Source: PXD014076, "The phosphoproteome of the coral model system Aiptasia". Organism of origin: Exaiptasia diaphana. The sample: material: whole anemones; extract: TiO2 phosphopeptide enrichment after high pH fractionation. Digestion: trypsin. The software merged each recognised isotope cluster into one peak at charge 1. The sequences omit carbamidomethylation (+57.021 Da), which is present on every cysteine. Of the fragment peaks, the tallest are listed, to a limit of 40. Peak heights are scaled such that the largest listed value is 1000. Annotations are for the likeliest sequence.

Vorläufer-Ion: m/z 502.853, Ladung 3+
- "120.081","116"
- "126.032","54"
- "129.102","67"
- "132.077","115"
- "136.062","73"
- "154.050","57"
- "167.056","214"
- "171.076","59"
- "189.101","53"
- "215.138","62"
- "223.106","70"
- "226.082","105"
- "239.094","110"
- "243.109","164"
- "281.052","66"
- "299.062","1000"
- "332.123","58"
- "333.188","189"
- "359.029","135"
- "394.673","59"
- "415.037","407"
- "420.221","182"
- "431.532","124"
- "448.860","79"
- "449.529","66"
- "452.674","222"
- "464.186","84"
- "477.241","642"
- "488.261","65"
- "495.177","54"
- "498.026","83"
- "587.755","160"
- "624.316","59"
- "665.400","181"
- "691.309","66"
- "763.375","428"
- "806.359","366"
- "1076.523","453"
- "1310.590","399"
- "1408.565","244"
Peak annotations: imm. F at 120.08, b2-CH4SO at 171.08, y3 at 333.19, y4 at 420.22, y5 at 477.24, b9-H3PO4^2 at 495.18, y11-H3PO4^2 at 587.76, y6 at 624.32
Top hit: SM[Oxidation]S[Phospho]RTGS[Phospho]FGSTGR
Conf.: weak
Other contenders: SM[Oxidation]SRT[Phospho]GS[Phospho]FGSTGR [very weak]; SM[Oxidation]S[Phospho]RT[Phospho]GSFGSTGR [very weak]; S[Phospho]M[Oxidation]SRTGS[Phospho]FGSTGR [very weak]
The peaks do not settle the modification site.